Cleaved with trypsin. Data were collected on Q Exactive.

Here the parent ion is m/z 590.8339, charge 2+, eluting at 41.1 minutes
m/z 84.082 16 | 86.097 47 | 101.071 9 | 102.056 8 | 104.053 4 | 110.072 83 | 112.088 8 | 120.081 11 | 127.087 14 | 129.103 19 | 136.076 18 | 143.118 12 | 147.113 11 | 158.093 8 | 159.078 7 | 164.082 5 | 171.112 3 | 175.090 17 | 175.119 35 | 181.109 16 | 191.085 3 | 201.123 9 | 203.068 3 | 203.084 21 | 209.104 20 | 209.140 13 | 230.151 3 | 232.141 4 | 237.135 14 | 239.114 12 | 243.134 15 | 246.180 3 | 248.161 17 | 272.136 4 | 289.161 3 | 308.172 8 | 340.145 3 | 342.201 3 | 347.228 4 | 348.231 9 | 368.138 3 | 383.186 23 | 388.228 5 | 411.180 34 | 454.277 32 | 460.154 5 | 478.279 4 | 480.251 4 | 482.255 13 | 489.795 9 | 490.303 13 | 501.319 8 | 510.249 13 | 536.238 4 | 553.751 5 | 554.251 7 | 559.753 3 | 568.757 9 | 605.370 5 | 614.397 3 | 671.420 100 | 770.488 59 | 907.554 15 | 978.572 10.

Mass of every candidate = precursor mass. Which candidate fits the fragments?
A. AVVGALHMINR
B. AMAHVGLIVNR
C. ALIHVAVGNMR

Candidate B, AMAHVGLIVNR. b and y ions matched to peaks: 3 for A, 13 for B and 2 for C.

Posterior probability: 99%
Marked peaks: 86.097 is immonium L/I, 104.053 is immonium M, 110.072 is immonium H, 112.088 is immonium R-NH3, 143.118 is internal-GL-CO, 158.093 is y1-NH3, 171.112 is internal-GL, 175.090 is a2, 175.119 is y1, 181.109 is internal-AH-CO, 203.084 is b2, 209.104 is internal-AH, 209.140 is internal-HV-CO, 237.135 is internal-HV, 272.136 is y2-NH3, 289.161 is y2, 308.172 is internal-AHV, 340.145 is internal-MAH, 383.186 is a4, 388.228 is y3, 411.180 is b4, 454.277 is y8(2+), 482.255 is a5, 489.795 is y9(2+), 501.319 is y4, 510.249 is b5, 614.397 is y5, 671.420 is y6, 770.488 is y7, 907.554 is y8